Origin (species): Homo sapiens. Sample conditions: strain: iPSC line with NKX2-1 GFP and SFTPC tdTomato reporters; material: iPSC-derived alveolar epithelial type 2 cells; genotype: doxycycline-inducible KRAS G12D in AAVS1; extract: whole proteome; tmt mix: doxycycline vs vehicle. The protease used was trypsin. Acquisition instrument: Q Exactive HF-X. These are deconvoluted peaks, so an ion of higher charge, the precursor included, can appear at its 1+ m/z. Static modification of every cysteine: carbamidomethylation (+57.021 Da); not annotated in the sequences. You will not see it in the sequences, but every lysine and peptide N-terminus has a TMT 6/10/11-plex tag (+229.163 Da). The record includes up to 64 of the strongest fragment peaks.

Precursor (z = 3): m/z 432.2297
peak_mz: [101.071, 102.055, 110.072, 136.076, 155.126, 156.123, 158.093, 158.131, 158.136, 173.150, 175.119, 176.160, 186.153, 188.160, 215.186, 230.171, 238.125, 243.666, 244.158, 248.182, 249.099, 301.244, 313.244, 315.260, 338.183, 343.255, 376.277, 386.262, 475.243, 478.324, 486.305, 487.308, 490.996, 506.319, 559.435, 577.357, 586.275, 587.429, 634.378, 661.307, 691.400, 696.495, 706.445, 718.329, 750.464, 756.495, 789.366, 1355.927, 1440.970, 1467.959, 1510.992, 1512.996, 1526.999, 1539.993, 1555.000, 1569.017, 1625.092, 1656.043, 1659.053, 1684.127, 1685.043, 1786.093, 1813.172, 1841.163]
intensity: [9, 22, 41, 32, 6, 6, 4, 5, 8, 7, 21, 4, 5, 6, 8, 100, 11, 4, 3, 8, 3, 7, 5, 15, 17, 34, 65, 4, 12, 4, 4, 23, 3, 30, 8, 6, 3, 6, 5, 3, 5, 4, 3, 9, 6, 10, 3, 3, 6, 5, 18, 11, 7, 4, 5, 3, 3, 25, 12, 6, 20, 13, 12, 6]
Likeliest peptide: IYAGGEHYR, probability 99%
Mods: only the fixed ones | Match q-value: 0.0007 | Protein's organism: Homo sapiens | Neutral mass: 1293.667 Da | Order taken from the database: none
Peak labels: 175.12 (y1), 338.18 (y2), 475.24 (y3), 238.13 (y3^2), 661.31 (y5), 718.33 (y6), 789.37 (y7), 343.26 (b1), 506.32 (b2), 577.36 (b3), 634.38 (b4), 691.40 (b5), 158.09 (y1-NH3), 586.28 (y4-H2O), 315.26 (a1), 478.32 (a2), 102.06 (immonium E), 110.07 (immonium H), 136.08 (immonium Y), 230.17 (tag ion)